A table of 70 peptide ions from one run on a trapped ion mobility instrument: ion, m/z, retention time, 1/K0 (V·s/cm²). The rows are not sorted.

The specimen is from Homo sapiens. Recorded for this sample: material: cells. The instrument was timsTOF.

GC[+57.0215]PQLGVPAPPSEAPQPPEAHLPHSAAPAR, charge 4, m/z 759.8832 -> 1/K0 0.970, RT 41.8 min
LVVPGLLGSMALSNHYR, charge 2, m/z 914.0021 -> 1/K0 1.254, RT 69.6 min
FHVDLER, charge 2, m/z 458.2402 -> 1/K0 0.830, RT 25.6 min
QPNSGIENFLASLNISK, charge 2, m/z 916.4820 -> 1/K0 1.128, RT 81.5 min
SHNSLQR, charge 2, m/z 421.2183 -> 1/K0 0.771, RT 1.4 min
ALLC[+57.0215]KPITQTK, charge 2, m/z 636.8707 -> 1/K0 1.006, RT 18.7 min
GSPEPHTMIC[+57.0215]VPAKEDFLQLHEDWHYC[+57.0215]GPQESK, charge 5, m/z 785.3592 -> 1/K0 0.989, RT 55.0 min
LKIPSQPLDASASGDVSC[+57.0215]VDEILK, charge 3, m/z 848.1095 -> 1/K0 1.002, RT 64.7 min
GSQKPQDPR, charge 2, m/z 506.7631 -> 1/K0 0.851, RT 4.9 min
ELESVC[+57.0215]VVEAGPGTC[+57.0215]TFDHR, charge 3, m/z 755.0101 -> 1/K0 1.017, RT 44.2 min
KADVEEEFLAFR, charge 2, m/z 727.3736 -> 1/K0 1.007, RT 53.6 min
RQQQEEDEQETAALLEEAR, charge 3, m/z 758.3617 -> 1/K0 1.014, RT 38.8 min
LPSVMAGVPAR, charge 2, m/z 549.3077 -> 1/K0 0.912, RT 40.9 min
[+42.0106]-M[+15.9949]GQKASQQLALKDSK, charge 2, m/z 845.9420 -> 1/K0 1.138, RT 40.7 min
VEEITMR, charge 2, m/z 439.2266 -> 1/K0 0.806, RT 18.9 min
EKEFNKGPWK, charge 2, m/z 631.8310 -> 1/K0 0.929, RT 11.5 min
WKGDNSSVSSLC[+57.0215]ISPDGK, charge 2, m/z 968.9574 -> 1/K0 1.142, RT 33.8 min
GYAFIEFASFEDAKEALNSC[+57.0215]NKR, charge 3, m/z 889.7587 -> 1/K0 1.137, RT 67.9 min
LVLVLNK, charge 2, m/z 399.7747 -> 1/K0 0.769, RT 40.5 min
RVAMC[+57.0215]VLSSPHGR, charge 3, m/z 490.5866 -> 1/K0 0.820, RT 16.5 min
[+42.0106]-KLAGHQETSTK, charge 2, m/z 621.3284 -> 1/K0 0.949, RT 16.3 min
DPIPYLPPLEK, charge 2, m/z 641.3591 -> 1/K0 0.950, RT 65.4 min
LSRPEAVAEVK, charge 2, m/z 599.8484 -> 1/K0 0.962, RT 15.5 min
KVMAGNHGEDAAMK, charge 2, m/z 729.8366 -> 1/K0 0.987, RT 11.6 min
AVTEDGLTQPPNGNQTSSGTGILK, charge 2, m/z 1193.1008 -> 1/K0 1.273, RT 41.2 min
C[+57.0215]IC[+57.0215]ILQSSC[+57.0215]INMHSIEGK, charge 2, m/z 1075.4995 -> 1/K0 1.299, RT 53.2 min
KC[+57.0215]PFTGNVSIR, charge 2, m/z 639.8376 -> 1/K0 0.940, RT 24.3 min
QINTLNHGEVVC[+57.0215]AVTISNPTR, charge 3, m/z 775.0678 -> 1/K0 1.059, RT 41.4 min
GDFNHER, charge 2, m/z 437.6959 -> 1/K0 0.790, RT 6.8 min
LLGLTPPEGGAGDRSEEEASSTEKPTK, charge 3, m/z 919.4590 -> 1/K0 1.138, RT 32.6 min
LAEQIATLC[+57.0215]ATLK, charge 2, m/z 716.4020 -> 1/K0 0.999, RT 55.1 min
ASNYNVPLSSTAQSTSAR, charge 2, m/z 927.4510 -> 1/K0 1.119, RT 28.0 min
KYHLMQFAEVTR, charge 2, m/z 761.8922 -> 1/K0 1.046, RT 34.0 min
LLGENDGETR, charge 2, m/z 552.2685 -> 1/K0 0.880, RT 14.2 min
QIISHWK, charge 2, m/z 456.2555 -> 1/K0 0.815, RT 15.6 min
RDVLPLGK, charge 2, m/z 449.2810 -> 1/K0 0.843, RT 22.6 min
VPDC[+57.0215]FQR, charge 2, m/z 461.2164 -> 1/K0 0.810, RT 15.5 min
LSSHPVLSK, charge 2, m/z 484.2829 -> 1/K0 0.832, RT 9.6 min
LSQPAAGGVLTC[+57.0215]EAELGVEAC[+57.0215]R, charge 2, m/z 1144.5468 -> 1/K0 1.255, RT 55.1 min
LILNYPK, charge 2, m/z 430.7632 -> 1/K0 0.797, RT 37.4 min
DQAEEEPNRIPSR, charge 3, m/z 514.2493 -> 1/K0 0.795, RT 11.5 min
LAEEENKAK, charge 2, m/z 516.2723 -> 1/K0 0.869, RT 6.1 min
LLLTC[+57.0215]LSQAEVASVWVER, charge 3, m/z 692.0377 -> 1/K0 1.002, RT 81.7 min
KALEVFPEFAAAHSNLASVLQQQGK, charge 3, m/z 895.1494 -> 1/K0 1.120, RT 66.6 min
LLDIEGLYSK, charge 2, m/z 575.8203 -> 1/K0 0.926, RT 58.3 min
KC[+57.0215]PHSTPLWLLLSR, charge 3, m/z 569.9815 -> 1/K0 0.820, RT 58.5 min
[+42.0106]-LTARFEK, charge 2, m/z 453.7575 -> 1/K0 0.851, RT 21.8 min
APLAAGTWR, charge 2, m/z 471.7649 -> 1/K0 0.836, RT 28.7 min
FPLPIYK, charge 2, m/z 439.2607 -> 1/K0 0.782, RT 55.2 min
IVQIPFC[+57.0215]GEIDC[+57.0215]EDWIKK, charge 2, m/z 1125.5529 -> 1/K0 1.348, RT 68.7 min
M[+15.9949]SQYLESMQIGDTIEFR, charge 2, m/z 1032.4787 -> 1/K0 1.210, RT 65.9 min
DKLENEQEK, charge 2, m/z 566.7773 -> 1/K0 0.905, RT 6.9 min
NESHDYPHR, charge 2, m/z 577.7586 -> 1/K0 0.890, RT 6.7 min
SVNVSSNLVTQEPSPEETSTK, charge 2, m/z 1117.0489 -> 1/K0 1.228, RT 34.8 min
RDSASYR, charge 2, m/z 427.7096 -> 1/K0 0.790, RT 2.2 min
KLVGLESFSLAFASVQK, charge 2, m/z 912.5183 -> 1/K0 1.152, RT 73.4 min
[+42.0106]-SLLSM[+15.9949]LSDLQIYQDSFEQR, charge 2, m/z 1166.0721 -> 1/K0 1.316, RT 71.9 min
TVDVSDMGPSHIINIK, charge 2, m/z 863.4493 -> 1/K0 1.142, RT 50.0 min
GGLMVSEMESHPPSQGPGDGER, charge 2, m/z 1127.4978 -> 1/K0 1.268, RT 32.8 min
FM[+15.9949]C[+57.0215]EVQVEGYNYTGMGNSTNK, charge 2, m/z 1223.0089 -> 1/K0 1.285, RT 44.2 min
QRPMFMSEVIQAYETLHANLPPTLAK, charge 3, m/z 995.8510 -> 1/K0 1.182, RT 83.8 min
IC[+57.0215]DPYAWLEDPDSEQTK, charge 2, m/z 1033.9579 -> 1/K0 1.180, RT 63.1 min
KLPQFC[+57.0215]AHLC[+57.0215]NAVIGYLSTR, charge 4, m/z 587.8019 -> 1/K0 0.871, RT 65.7 min
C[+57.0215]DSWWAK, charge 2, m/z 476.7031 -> 1/K0 0.832, RT 33.5 min
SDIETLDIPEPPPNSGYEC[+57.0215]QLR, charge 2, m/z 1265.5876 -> 1/K0 1.308, RT 60.0 min
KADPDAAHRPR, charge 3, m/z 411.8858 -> 1/K0 0.770, RT 1.5 min
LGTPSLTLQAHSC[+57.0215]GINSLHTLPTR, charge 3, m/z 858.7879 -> 1/K0 1.125, RT 47.3 min
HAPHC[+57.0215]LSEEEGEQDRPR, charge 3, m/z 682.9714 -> 1/K0 0.954, RT 7.4 min
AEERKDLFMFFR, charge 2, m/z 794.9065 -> 1/K0 1.044, RT 50.0 min
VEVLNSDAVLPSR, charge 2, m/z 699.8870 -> 1/K0 0.987, RT 43.8 min